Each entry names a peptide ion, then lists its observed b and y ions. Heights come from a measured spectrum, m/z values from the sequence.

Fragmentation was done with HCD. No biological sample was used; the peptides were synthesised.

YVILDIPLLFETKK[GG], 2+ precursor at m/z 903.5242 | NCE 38
peak 261.156 / 25 y(1) | peak 263.139 / 100 b(2) | peak 376.223 / 28 b(3) | peak 389.251 / 29 y(2) | peak 489.307 / 4 b(4) | peak 490.298 / 40 y(3) | peak 545.319 / 2 y(8)^2 | peak 604.334 / 17 b(5) | peak 619.341 / 17 y(4) | peak 766.409 / 24 y(5)
peak 814.471 / 2 b(7) | peak 879.493 / 13 y(6) | peak 992.578 / 5 y(7) | peak 1089.630 / 59 y(8) | peak 1202.714 / 6 y(9) | peak 1317.741 / 8 y(10) | peak 1430.825 / 6 y(11) | peak 1543.909 / 2 y(12)

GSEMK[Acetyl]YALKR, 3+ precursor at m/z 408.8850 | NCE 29
peak 145.061 / 21 b(2) | peak 175.119 / 27 y(1) | peak 244.171 / 6 y(4)^2 | peak 274.103 / 2 b(3) | peak 303.214 / 19 y(2) | peak 325.703 / 16 y(5)^2 | peak 410.756 / 71 y(6)^2 | peak 416.298 / 28 y(3) | peak 476.276 / 93 y(7)^2 | peak 487.335 / 61 y(4)
peak 540.797 / 16 y(8)^2 | peak 650.398 / 100 y(5) | peak 820.504 / 29 y(6) | peak 951.544 / 2 y(7)

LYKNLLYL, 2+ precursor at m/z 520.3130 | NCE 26
peak 132.102 / 47 y(1) | peak 277.155 / 16 b(2) | peak 295.165 / 88 y(2) | peak 316.692 / 3 b(5)^2 | peak 373.234 / 8 b(6)^2 | peak 408.249 / 3 y(3) | peak 454.766 / 9 b(7)^2 | peak 519.293 / 4 b(4) | peak 632.377 / 38 b(5) | peak 745.461 / 100 b(6)
peak 763.471 / 52 y(6) | peak 908.524 / 48 b(7) | peak 926.535 / 26 y(7)

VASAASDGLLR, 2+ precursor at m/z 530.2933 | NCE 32
peak 171.113 / 36 b(2) | peak 175.119 / 16 y(1) | peak 258.145 / 12 b(3) | peak 288.203 / 2 y(2) | peak 329.182 / 3 b(4) | peak 401.287 / 2 y(3) | peak 458.309 / 32 y(4) | peak 573.336 / 16 y(5) | peak 660.367 / 57 y(6) | peak 731.405 / 72 y(7)
peak 802.442 / 31 y(8) | peak 889.474 / 100 y(9) | peak 960.511 / 25 y(10)

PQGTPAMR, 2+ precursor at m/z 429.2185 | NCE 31
peak 175.119 / 11 y(1) | peak 226.119 / 28 b(2) | peak 237.628 / 8 y(4)^2 | peak 283.140 / 6 b(3) | peak 306.159 / 2 y(2) | peak 377.197 / 2 y(3) | peak 380.692 / 2 y(7)^2 | peak 384.188 / 5 b(4) | peak 474.249 / 34 y(4) | peak 575.297 / 7 y(5)
peak 632.318 / 100 y(6) | peak 760.377 / 43 y(7)

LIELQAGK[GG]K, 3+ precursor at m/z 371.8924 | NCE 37
peak 147.113 / 29 y(1) | peak 195.129 / 4 y(2)^2 | peak 227.175 / 76 b(2) | peak 356.218 / 48 b(3) | peak 389.251 / 100 y(2) | peak 446.272 / 58 y(3) | peak 469.302 / 4 b(4) | peak 517.309 / 65 y(4) | peak 645.368 / 8 y(5) | peak 758.452 / 6 y(6)
peak 887.495 / 3 y(7)

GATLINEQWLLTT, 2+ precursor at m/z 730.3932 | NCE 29
peak 120.066 / 31 y(1) | peak 129.066 / 3 b(2) | peak 221.113 / 100 y(2) | peak 230.114 / 39 b(3) | peak 334.197 / 9 y(3) | peak 343.198 / 43 b(4) | peak 447.281 / 3 y(4) | peak 456.282 / 22 b(5) | peak 570.325 / 4 b(6) | peak 633.361 / 3 y(5)
peak 699.367 / 10 b(7) | peak 761.419 / 2 y(6) | peak 827.426 / 7 b(8) | peak 1013.505 / 23 b(9) | peak 1126.589 / 20 b(10) | peak 1239.673 / 7 b(11)